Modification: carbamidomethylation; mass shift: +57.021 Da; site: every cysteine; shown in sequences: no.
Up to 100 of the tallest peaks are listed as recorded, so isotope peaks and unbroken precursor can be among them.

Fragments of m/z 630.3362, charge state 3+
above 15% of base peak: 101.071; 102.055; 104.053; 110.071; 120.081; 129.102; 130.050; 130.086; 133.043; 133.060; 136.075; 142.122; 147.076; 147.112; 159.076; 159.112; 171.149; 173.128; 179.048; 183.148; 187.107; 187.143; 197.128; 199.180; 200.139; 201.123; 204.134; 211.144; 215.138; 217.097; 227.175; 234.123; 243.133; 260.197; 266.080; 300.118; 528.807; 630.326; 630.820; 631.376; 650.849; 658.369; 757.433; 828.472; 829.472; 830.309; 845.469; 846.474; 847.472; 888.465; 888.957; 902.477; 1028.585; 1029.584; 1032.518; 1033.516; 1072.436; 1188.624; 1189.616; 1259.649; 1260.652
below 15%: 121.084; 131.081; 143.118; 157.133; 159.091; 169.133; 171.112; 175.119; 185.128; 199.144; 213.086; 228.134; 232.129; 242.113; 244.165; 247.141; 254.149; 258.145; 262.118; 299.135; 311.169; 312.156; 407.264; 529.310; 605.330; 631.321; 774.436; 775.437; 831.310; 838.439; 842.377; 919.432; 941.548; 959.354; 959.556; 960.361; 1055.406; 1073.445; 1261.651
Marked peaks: 147.112 (y1 +K), 260.197 (y2 +L), 407.264 (y3 +F), 204.134 (y3^2), 658.369 (y5 +NH), 757.433 (y6 +V), 828.472 (y7 +A), 941.548 (y8 +L), 1028.585 (y9 +S), 1188.624 (y10 +C), 1259.649 (y11 +A), 888.465 (y17^2), 215.138 (b2 +IT), 129.102 (y1-18), 130.086 (y1-17), 197.128 (b2-18), 254.149 (b3-18), 187.143 (a2), 244.165 (a3), 228.134 (internal-GVA), 258.145 (internal-TGV), 110.071 (immonium H), 120.081 (immonium F), 133.043 (immonium C(cam)), 121.084 (immonium F M+1), 829.472 (y7 M+1), 1029.584 (y9 M+1), 1260.652 (y11 M+1), 1261.651 (y11 M+2)
Candidate sequences:
* ITGTTGVACSLAVNHFLK (very high, 99%)
Chemical formula: C83H137N23O25S
Monoisotopic mass: 1887.9877 Da
Error: -0.5 ppm
Bonds covered: 12 of 17
From protein: Alpha-N-acetylglucosaminidase (LOC116304741, A0A6P8IT62)
Residues: 72-89
Cleavage: one end was not made by the enzyme
Stretches of unproven order: G3-V7, N14-H15

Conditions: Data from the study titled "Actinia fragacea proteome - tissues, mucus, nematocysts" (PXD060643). The biological source of the sample is Actinia fragacea. The sample: extract: SDT buffer protein extract, trypsin digest. The proteins were cleaved with trypsin. The measurements were made on Q Exactive HF.